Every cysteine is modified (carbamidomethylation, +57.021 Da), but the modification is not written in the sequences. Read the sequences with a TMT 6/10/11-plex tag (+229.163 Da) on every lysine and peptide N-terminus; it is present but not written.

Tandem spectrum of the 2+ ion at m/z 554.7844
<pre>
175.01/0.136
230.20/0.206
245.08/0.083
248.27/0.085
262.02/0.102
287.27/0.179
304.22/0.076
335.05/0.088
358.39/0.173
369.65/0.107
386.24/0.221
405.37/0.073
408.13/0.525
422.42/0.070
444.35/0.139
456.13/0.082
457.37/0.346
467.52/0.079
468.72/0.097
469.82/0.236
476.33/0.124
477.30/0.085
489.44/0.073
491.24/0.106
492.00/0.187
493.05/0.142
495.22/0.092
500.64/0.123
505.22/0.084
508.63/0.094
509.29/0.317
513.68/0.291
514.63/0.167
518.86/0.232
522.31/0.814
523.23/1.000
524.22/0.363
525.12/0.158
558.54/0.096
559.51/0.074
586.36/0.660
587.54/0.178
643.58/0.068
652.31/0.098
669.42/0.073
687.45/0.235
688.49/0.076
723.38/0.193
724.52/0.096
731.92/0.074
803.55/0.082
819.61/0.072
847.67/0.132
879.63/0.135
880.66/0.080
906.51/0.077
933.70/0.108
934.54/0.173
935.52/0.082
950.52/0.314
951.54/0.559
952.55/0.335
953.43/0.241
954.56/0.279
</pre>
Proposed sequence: GVAETCSR (prob. 99%)
Share of listed intensity explained: 36% | Cleavages seen: 6 of 7 | From protein: DNA-directed RNA polymerase subunit (PECAL_3P07000, A0A8J2WW44) | Neutral mass: 1107.554 Da | Order not fixed by the main ion series: C6-S7
Ions assigned:
523.23 → y4
586.36 → b4
524.22 → y4+i
457.37 → b3
687.45 → b5
386.24 → b2
723.38 → y6
287.27 → b1
587.54 → b4+i
934.54 → b7
358.39 → a2
652.31 → y5
724.52 → y6+i
935.52 → b7+i
906.51 → a7
688.49 → b5+i
669.42 → b5-18
819.61 → a6
422.42 → y3

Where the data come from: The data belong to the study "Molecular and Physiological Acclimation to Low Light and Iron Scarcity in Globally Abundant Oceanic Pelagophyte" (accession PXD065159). The sample material stems from Pelagomonas calceolata. Recorded for this sample: strain: CCMP1756; material: cells; medium: Aquil synthetic seawater; mixed conditions: iron replete, deplete and resupply at high and low light, day and night, plus pooled reference; fraction: 9. Protease for the digest: trypsin. Note that the data were acquired on LTQ Orbitrap Velos with CID fragmentation. Fragment tolerance: 0.5 m/z.